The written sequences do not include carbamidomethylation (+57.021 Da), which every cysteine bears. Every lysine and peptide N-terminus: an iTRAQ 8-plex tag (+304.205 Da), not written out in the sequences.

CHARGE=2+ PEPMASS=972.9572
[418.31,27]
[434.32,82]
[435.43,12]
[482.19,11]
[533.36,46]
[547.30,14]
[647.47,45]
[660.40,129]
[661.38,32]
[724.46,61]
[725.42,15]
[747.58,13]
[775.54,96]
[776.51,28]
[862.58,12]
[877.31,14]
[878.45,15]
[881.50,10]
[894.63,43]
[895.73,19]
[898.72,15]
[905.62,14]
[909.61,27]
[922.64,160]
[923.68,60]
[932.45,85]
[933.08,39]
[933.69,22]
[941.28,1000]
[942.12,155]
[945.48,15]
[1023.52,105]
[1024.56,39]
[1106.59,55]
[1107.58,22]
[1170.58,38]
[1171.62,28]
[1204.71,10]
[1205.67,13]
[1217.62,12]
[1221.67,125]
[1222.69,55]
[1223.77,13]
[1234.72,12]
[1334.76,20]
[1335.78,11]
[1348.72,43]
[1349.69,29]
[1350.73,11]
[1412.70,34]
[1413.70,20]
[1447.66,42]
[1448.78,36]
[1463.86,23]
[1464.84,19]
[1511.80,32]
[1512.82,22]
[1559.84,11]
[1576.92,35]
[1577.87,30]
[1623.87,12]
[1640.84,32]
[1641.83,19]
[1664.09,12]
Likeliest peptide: EVNQFPSDIECM[+15.9949]R, probability 0.99
Theoretical neutral mass: 1943.9024 Da; Error: -1.3 ppm; Share of listed intensity explained: 39%; Backbone bonds with an ion: 10 of 12; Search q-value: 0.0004; Neutral mass: 1943.900 Da
Labelled peaks:
- b1, 434.32
- b1 isotope, 435.43
- b2, 533.36
- b3, 647.47
- y5, 724.46
- y5 isotope, 725.42
- b4, 775.54
- b4 isotope, 776.51
- a5, 894.63
- b5, 922.64
- b5 isotope, 923.68
- y8, 1023.52
- y8 isotope, 1024.56
- b7, 1106.59
- b7 isotope, 1107.58
- y9, 1170.58
- y9 isotope, 1171.62
- b8, 1221.67
- b8 isotope, 1222.69
- b9, 1334.76
- b9 isotope, 1335.78
- y11, 1412.70
- y11 isotope, 1413.70
- b10, 1463.86
- b10 isotope, 1464.84
- y12, 1511.80
- y12 isotope, 1512.82
- b11, 1623.87

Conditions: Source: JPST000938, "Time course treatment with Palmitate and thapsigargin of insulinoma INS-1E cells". The sample was obtained from Rattus rattus. Sample conditions: material: INS-1E insulinoma cells; strain: INS-1E. Digestion of the proteins employed trypsin. MS instrument: LTQ Orbitrap Velos | fragmentation: CID. MS2 resolution: low (0.5 m/z tolerance).